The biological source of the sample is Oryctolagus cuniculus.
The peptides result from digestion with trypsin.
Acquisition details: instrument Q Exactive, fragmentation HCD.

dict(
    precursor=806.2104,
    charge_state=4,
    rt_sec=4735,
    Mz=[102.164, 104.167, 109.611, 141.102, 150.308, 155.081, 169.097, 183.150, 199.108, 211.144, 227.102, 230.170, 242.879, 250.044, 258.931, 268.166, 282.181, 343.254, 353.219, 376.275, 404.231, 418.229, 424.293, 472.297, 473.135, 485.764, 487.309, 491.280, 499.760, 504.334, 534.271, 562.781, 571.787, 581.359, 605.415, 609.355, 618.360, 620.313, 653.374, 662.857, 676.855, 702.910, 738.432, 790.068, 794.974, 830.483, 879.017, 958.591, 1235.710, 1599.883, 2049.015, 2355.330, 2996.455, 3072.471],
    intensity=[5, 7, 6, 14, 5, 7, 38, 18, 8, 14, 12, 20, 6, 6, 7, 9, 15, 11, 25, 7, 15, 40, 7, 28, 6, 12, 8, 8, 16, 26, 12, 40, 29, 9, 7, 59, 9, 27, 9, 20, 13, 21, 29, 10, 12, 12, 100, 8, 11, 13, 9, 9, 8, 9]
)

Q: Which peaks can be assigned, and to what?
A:
mz,ion
376.275,y1+
504.334,y2+
491.280,y7++
653.374,y10++
702.910,y11++
738.432,y12++
794.974,y13++
830.483,y14++
879.017,y15++
343.254,b1+
472.297,b2+
609.355,b3+
418.229,b5++
499.760,b6++
571.787,b8++
620.313,b9++
676.855,b10++
487.309,y2-NH3+
534.271,b7-H2O++
562.781,b8-H2O++
581.359,a3+
141.102,internal PA-CO
155.081,internal GP
169.097,internal PA
183.150,internal PL-CO
199.108,internal PE-CO
211.144,internal PL
227.102,internal PE
268.166,internal GPL
282.181,internal LPA
353.219,internal PALA
230.170,cleaved tag

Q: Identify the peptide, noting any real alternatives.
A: [+229.1629]-LEHPEYSGPLLPALAVAPRPPAPDQK[+229.1629]
ID confidence: very high, 99%

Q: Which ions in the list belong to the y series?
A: y1, y2, y7, y10, y11, y12, y13, y14 and y15.

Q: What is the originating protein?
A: FAST kinase domain-containing protein 4 (TBRG4, A0A5F9D4I1), residues 464 to 489.

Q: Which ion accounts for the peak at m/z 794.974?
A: At m/z 794.974: y13++, corresponding to the last 13 residues (LAVAPRPPAPDQK), charge 2+.